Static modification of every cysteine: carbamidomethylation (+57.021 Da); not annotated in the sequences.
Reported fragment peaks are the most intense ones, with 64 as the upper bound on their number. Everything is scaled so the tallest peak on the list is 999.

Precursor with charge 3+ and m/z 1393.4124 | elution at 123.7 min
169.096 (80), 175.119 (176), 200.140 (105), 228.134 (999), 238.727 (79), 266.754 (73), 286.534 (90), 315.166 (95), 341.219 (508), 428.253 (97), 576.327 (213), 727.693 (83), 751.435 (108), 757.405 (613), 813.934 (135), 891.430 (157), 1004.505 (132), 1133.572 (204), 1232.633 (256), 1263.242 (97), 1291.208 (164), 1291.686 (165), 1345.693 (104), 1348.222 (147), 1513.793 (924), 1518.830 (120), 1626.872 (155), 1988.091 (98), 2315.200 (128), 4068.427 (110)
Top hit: LNIISNLDCVNEVIGIQQLSQSLLPAIVELAEDSKWR (highly likely)
Modified residues: only the fixed ones
Bonds covered: 13 of 36
Measured neutral mass: 4177.215 Da
Order taken from the database: L1-N2, I4-V10, N11-I14, G15-L23, P25-A26, A31-D33, S34-W36
Ions assigned:
228.13: b2
1513.79: y13
757.41: y13^2
341.22: b3
1232.63: y10
576.33: y4
1133.57: y9
175.12: y1
1291.21: y23^2
891.43: y7
1626.87: y14
813.93: y14^2
1004.51: y8
1518.83: y27^2
751.44: b7-17
200.14: a2
1345.69: y11
428.25: int NIIS
315.17: int ISN
169.10: int PA

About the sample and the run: Digestion protease: trypsin. These spectra were measured on Q Exactive HF.